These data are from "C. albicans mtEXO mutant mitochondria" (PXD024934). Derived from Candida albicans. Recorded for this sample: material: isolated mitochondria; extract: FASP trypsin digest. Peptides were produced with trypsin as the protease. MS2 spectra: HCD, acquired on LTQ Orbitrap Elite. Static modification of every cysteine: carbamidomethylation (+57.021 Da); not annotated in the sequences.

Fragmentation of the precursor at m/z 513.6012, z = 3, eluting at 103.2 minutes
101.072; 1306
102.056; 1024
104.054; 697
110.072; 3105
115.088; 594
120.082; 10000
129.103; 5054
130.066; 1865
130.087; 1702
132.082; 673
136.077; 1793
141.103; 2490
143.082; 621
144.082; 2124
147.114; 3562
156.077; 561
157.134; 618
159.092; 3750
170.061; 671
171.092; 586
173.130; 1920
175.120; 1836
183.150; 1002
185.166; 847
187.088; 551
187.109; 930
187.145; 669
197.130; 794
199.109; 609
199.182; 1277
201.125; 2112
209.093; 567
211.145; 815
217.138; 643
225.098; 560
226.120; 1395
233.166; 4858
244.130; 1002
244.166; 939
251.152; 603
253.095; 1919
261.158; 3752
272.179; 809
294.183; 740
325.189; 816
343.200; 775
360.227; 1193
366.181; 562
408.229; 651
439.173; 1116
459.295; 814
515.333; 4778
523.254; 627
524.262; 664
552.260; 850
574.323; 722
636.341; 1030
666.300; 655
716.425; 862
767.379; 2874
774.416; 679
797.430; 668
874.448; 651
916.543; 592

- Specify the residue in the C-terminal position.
  K = lysine.

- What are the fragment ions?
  {"147.114": "y1", "261.158": "y2", "360.227": "y3", "459.295": "y4", "574.323": "y5", "874.448": "y7", "552.260": "b4", "129.103": "y1-18", "130.087": "y1-17", "244.130": "y2-17", "343.200": "y3-17", "272.179": "a2", "524.262": "a4", "366.181": "DHI internal", "439.173": "WDH internal", "110.072": "imm H", "159.092": "imm W"}

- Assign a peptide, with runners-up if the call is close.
    LWDHINWDVVNK (prob. 98%)